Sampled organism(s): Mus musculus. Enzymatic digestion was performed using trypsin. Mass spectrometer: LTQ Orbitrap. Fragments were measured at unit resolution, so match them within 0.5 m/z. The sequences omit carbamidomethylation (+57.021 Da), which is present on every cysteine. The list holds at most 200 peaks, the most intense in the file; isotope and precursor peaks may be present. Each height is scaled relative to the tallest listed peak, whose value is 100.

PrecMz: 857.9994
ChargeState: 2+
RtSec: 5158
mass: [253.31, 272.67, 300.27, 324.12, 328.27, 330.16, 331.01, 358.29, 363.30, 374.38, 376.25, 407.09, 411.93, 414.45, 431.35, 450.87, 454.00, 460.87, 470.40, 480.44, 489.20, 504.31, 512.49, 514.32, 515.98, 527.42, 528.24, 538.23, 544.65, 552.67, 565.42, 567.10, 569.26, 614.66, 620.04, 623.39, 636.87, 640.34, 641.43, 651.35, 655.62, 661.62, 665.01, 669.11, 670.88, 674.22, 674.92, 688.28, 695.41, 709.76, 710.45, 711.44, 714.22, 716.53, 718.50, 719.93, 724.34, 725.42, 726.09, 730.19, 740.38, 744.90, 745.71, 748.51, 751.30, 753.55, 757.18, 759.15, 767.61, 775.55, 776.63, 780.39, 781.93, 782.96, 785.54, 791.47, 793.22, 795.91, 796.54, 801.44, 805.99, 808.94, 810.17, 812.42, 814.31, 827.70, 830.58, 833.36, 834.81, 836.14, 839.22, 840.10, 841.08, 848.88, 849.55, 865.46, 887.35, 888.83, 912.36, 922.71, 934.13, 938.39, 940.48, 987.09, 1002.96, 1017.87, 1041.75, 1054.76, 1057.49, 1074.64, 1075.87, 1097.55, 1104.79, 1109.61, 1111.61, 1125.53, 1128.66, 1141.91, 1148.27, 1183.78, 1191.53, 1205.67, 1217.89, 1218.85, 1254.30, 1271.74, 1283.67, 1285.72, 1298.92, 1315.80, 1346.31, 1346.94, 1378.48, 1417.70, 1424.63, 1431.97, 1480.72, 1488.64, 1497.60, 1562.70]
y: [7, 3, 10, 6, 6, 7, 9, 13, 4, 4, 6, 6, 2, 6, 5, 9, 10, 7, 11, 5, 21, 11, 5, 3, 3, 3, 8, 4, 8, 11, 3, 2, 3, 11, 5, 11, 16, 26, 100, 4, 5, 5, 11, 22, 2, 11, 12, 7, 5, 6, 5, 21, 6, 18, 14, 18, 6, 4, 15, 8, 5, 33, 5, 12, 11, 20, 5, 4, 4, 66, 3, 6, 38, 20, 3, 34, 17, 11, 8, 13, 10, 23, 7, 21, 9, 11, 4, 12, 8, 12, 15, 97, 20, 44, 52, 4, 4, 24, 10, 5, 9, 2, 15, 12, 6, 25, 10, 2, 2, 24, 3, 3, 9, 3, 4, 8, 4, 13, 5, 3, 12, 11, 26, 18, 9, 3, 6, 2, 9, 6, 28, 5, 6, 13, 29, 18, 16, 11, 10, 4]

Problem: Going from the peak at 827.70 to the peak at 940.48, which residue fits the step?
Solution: A gap of 112.78 fits leucine or isoleucine (L/I), residue mass 113.08.

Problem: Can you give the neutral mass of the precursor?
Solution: Subtract 1.00728 from the m/z and multiply the result by 2: 1713.984 Da.

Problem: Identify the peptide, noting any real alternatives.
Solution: LLAAEAEELK(+6.02)PLFMK(+6.02)
Match probability: 99%
Could also be: nothing close

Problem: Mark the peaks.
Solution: y5 = 641.43, y6 = 775.55, precursor-H2O 2+ = 848.88, b14 2+ = 781.93, y13 2+ = 744.90, y10 = 1217.89, y8 = 1017.87, y7 = 888.83, b10 = 1074.64, b13 = 1431.97, y10 M+1 = 1218.85, b9 = 940.48, y12 = 1417.70, b8 = 827.70, y5-H2O = 623.39, y11 2+ = 674.22, a5 = 470.40, y4 = 544.65, b5-H2O = 480.44, b9-H2O = 922.71, y3 = 431.35, y11 = 1346.94, y9-H2O = 1128.66, y4-NH3 = 527.42, y6 M+1 = 776.63, b10-NH3 = 1057.49

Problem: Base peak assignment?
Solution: m/z 641.43 is labelled y5, which refers to the last 5 residues (PLFMK), charge 1+.

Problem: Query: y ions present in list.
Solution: y3, y4, y5, y6, y7, y8, y10, y11, y12 and y13.